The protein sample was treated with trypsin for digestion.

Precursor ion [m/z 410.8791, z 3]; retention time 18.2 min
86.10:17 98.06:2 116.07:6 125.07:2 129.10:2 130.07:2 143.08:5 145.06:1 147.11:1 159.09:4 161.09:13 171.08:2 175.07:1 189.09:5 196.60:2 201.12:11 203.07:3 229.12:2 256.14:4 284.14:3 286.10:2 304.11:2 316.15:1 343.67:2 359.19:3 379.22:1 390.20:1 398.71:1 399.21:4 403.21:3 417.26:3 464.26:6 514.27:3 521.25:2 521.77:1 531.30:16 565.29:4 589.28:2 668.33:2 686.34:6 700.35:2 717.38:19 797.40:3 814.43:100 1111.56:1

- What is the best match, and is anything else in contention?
  TSDLPWNNRK (0.99)

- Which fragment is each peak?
  86.10 -> immonium L/I | 129.10 -> y1-H2O | 147.11 -> y1 | 159.09 -> immonium W | 161.09 -> a2 | 171.08 -> b2-H2O | 175.07 -> internal SD-CO | 189.09 -> b2 | 201.12 -> internal DL-CO | 203.07 -> internal SD | 229.12 -> internal DL | 256.14 -> internal PW-CO | 284.14 -> internal PW | 286.10 -> b3-H2O | 304.11 -> b3 | 316.15 -> internal SDL | 359.19 -> y5++ | 399.21 -> y6-NH3++ | 417.26 -> y3 | 464.26 -> y7++ | 514.27 -> y4-NH3 | 521.77 -> y8++ | 531.30 -> y4 | 565.29 -> y9++ | 668.33 -> internal PWNNR | 700.35 -> y5-NH3 | 717.38 -> y5 | 797.40 -> y6-NH3 | 814.43 -> y6 | 1111.56 -> y9-H2O